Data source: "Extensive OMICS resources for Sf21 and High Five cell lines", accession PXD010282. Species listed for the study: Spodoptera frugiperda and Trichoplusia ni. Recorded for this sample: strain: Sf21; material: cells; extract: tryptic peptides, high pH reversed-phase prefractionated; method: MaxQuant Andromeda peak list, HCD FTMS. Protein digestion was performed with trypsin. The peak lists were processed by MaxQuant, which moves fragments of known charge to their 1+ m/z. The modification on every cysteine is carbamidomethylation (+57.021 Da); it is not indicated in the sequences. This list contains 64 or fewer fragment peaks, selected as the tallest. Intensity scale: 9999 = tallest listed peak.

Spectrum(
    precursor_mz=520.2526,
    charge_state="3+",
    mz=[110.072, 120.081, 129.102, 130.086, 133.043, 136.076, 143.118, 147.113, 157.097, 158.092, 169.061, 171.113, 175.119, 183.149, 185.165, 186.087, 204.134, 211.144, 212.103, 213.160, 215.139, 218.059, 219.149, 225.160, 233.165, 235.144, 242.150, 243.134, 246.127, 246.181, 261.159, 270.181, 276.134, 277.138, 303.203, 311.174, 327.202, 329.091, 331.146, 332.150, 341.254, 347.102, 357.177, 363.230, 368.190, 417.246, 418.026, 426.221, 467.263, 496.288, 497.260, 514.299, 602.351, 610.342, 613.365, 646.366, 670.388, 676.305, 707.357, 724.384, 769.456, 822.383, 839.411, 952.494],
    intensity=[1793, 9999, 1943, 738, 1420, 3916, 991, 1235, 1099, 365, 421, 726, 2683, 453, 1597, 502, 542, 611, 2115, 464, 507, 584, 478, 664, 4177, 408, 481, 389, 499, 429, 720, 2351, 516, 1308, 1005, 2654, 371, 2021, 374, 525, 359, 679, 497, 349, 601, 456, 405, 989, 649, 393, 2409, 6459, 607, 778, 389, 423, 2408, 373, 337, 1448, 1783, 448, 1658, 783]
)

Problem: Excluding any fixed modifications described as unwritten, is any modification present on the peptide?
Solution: No, none.

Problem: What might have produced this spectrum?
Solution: FIEGCLDNLANHR (firm, 99%)

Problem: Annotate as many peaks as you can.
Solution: 175.119: y(1) | 426.221: y(3) | 497.260: y(4) | 610.342: y(5) | 724.384: y(6) | 839.411: y(7) | 952.494: y(8) | 261.159: b(2) | 158.092: y(1)-NH3 | 707.357: y(6)-NH3 | 822.383: y(7)-NH3 | 233.165: a(2) | 329.091: internal EGC-H2O | 331.146: internal GCL | 347.102: internal EGC | 110.072: immonium H | 120.081: immonium F | 133.043: immonium C(cam)

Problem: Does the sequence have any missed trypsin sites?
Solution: Missed cleavages: none.